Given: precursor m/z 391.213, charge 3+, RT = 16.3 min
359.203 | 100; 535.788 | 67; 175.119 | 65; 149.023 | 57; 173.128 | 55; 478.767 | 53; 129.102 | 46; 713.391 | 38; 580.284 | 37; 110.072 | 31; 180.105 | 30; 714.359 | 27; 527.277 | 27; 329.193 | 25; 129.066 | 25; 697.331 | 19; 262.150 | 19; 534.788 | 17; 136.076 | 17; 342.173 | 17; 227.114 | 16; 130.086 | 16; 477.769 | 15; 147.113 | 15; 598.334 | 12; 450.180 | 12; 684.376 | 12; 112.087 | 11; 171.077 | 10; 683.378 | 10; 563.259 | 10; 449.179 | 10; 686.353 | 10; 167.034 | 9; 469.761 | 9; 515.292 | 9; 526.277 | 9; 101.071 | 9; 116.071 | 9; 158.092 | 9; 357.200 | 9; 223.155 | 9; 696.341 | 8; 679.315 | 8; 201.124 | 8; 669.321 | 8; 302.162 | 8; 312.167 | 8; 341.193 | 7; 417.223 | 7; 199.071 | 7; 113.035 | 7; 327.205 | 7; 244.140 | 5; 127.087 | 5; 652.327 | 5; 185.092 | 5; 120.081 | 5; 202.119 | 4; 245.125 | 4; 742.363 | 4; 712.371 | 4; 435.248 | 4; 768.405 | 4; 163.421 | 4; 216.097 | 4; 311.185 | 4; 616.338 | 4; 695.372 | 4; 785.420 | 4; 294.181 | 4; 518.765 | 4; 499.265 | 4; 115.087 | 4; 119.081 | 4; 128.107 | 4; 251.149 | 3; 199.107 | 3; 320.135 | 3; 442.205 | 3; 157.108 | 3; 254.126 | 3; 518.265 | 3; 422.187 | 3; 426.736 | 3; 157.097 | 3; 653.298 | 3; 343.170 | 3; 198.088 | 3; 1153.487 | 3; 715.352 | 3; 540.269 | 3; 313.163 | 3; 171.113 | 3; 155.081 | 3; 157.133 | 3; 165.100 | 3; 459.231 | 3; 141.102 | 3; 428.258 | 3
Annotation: 175.119 is y1 | 262.150 is y2 | 359.203 is y3 | 180.105 is y3++ | 515.292 is y5 | 616.338 is y6 | 713.391 is y7 | 357.200 is y7++ | 435.248 is y8++ | 478.767 is y9++ | 535.788 is y10++ | 216.097 is b2 | 459.231 is b4 | 714.359 is b7 | 157.108 is y1-H2O | 158.092 is y1-NH3 | 244.140 is y2-H2O | 245.125 is y2-NH3 | 341.193 is y3-H2O | 342.173 is y3-NH3 | 598.334 is y6-H2O | 426.736 is y8-NH3++ | 469.761 is y9-H2O++ | 527.277 is y10-NH3++ | 198.088 is b2-H2O | 199.071 is b2-NH3 | 442.205 is b4-NH3 | 696.341 is b7-H2O | 697.331 is b7-NH3 | 686.353 is a7 | 129.102 is internal GV-CO | 157.097 is internal GV | 171.113 is internal PT-CO | 185.092 is internal PS | 199.107 is internal PT | 112.087 is imm. R-NH3
Putative peptide: TNSRPTGVPSR
Probability correct: 0.99
Modifications: none
Intensity explained: 51%
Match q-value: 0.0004
Measured neutral mass: 1170.617 Da
Order not fixed by the main ion series: none

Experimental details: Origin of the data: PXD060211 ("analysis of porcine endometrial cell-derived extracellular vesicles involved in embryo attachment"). Sample species: Sus scrofa domesticus. Conditions of this sample: strain: primary endometrial cells; material: extracellular vesicles from cell culture medium; medium: DMEM without fetal bovine serum. The digestion used trypsin. What were the spectra measured on? Q Exactive.